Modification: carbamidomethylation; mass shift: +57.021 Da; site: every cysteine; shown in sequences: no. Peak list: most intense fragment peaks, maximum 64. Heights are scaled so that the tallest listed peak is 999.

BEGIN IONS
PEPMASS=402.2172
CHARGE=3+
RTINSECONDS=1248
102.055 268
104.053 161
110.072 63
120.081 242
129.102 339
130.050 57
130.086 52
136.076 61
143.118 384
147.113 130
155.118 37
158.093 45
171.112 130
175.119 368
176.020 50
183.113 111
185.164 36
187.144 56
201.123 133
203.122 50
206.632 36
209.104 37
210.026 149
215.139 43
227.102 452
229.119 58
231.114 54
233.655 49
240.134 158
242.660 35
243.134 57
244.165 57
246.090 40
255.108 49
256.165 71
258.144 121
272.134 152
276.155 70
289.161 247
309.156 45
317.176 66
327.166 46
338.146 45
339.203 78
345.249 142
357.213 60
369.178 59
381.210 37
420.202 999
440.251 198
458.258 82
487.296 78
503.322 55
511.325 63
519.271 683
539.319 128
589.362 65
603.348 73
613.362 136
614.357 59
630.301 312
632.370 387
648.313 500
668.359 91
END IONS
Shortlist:
1. EKSLVEVMNR: 99%
Chemical formula: C50H89N15O17S
Calculated monoisotopic mass: 1203.6282 Da
Share of listed intensity explained: 54%
Backbone bonds with an ion: 7 of 9
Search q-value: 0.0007
Protein's organism: Acanthamoeba castellanii
Stretches of unproven order: E1-K2, S3-L4
Peak identities: 175.119 = y1; 289.161 = y2; 420.202 = y3; 519.271 = y4; 648.313 = y5; 258.144 = b2; 458.258 = b4; 158.093 = y1-NH3; 272.134 = y2-NH3; 630.301 = y5-H2O; 240.134 = b2-H2O; 327.166 = b3-H2O; 440.251 = b4-H2O; 539.319 = b5-H2O; 668.359 = b6-H2O; 102.055 = a1; 183.113 = internal-SL-H2O; 201.123 = internal-SL; 203.122 = internal-VM-CO; 229.119 = internal-VE; 231.114 = internal-VM; 246.090 = internal-MN; 104.053 = M immonium

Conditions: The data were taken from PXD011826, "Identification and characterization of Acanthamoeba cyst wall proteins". Sample: Acanthamoeba castellanii str. Neff. Conditions of this sample: strain: Neff; material: purified mature cyst walls. The protease used was trypsin.